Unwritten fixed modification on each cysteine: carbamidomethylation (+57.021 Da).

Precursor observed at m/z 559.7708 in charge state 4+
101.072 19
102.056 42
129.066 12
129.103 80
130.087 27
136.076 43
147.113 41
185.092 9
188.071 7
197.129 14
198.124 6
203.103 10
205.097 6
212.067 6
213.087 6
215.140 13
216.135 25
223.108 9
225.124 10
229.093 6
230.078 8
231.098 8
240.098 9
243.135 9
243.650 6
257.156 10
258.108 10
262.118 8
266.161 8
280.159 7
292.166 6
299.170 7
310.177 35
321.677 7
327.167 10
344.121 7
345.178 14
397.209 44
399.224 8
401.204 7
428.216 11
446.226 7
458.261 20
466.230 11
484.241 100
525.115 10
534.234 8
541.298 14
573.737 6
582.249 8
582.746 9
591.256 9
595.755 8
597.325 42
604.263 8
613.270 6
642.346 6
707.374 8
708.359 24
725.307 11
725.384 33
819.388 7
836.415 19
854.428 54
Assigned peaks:
ion	m/z
y1	147.11
y2	310.18
y3	397.21
y4	484.24
y5	597.33
y6	725.38
y7	854.43
b2	216.14
b3	345.18
b4	458.26
b5++	280.16
y1-H2O	129.10
y1-NH3	130.09
y2-H2O	292.17
y4-H2O	466.23
y6-H2O	707.37
y6-NH3	708.36
y7-H2O	836.42
b2-H2O	198.12
b3-H2O	327.17
b5-H2O	541.30
b6-H2O	642.35
b6-H2O++	321.68
internal-TT-H2O	185.09
internal-LT-H2O	197.13
internal-TT	203.10
internal-TE-H2O	213.09
internal-LT	215.14
internal-EL-H2O	225.12
internal-NN	229.09
internal-TE	231.10
internal-EQ-H2O	240.10
internal-EL	243.14
internal-EQ	258.11
imm(Q)	101.07
imm(E)	102.06
imm(Y)	136.08
Shortlist:
* SKELTTEIDNNIEQISSYK plus an aluminium ion in place of three protons (+23.958 Da), site not determined | fairly confident, 90%

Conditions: Sampled organism(s): Homo sapiens. Digestion of the proteins employed trypsin. Mass spectrometer: Q Exactive. Fragmentation method: HCD.